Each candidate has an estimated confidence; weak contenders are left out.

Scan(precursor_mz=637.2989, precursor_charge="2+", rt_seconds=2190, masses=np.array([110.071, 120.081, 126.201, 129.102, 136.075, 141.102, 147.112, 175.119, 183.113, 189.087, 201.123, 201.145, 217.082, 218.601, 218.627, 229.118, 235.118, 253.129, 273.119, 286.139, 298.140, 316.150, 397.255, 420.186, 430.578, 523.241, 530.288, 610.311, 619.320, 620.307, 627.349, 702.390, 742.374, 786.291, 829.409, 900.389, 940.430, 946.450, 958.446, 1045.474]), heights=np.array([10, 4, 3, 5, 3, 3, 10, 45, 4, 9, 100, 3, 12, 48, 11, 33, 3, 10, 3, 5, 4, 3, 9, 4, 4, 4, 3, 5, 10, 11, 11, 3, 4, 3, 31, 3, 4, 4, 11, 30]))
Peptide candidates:
* DLSESDTEHLK (firm)
Error: -0.1 ppm; Explained intensity: 61%; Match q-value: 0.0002; Observed mass: 1272.583 Da
Peak identities:
147.112  y1
397.255  y3
627.349  y5
742.374  y6
829.409  y7
958.446  y8
1045.474  y9
523.241  y9 2+
229.118  b2
316.150  b3
129.102  y1-H2O
610.311  y5-NH3
940.430  y8-H2O
298.140  b3-H2O
201.123  a2
189.087  internal SE-CO
217.082  internal SE
110.071  imm(H)

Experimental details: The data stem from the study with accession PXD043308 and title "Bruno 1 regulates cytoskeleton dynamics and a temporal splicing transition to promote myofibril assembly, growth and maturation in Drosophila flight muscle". Organism: Drosophila melanogaster. Recorded for this sample: material: flight muscle. Enzymatic digestion was performed using trypsin. Instrument: Q Exactive HF, HCD.